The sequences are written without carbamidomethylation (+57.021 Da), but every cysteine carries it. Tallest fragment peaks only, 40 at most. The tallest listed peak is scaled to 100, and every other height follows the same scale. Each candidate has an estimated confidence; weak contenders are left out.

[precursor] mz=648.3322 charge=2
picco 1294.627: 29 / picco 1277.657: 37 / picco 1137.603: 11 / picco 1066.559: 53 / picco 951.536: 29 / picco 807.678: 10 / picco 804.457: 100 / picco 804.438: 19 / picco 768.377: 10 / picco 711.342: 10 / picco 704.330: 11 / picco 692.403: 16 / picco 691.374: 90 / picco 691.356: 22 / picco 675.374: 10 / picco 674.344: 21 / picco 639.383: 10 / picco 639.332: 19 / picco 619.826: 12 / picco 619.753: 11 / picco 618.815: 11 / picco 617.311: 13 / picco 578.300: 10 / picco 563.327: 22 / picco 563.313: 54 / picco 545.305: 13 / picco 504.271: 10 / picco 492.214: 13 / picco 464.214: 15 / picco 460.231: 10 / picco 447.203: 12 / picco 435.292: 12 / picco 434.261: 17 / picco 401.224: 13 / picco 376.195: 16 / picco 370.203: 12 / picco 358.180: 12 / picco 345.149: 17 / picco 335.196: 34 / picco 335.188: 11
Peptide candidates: {"GTADFLQEVTSK": 0.99}
Chemical formula: C56H90N14O21
Calculated monoisotopic mass: 1294.6405 Da
Matched intensity: 39%
Bond coverage: 9 of 11
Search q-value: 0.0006
Measured neutral mass: 1294.650 Da
Ion assignments:
picco 1294.627: 29 [unassigned] / picco 1277.657: 37 [unassigned] / picco 1137.603: 11 [y10] / picco 1066.559: 53 [y9] / picco 951.536: 29 [y8] / picco 807.678: 10 [unassigned] / picco 804.457: 100 [unassigned] / picco 804.438: 19 [y7] / picco 768.377: 10 [unassigned] / picco 711.342: 10 [unassigned] / picco 704.330: 11 [unassigned] / picco 692.403: 16 [unassigned] / picco 691.374: 90 [unassigned] / picco 691.356: 22 [y6] / picco 675.374: 10 [unassigned] / picco 674.344: 21 [y6-NH3] / picco 639.383: 10 [unassigned] / picco 639.332: 19 [precursor-H2O²⁺] / picco 619.826: 12 [y11²⁺] / picco 619.753: 11 [unassigned] / picco 618.815: 11 [unassigned] / picco 617.311: 13 [unassigned] / picco 578.300: 10 [unassigned] / picco 563.327: 22 [unassigned] / picco 563.313: 54 [y5] / picco 545.305: 13 [y5-H2O] / picco 504.271: 10 [unassigned] / picco 492.214: 13 [b5] / picco 464.214: 15 [unassigned] / picco 460.231: 10 [unassigned] / picco 447.203: 12 [unassigned] / picco 435.292: 12 [unassigned] / picco 434.261: 17 [y4] / picco 401.224: 13 [unassigned] / picco 376.195: 16 [unassigned] / picco 370.203: 12 [unassigned] / picco 358.180: 12 [unassigned] / picco 345.149: 17 [b4] / picco 335.196: 34 [y3] / picco 335.188: 11 [unassigned]

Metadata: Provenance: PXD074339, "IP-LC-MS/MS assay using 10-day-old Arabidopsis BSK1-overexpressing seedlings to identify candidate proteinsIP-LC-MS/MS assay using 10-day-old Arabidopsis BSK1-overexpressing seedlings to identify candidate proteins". Sample origin: Arabidopsis thaliana. Sample details: material: seedlings; time: 10 days; extract: anti-GFP immunoprecipitation. The peptides result from digestion with trypsin. Measured on timsTOF Pro (CID).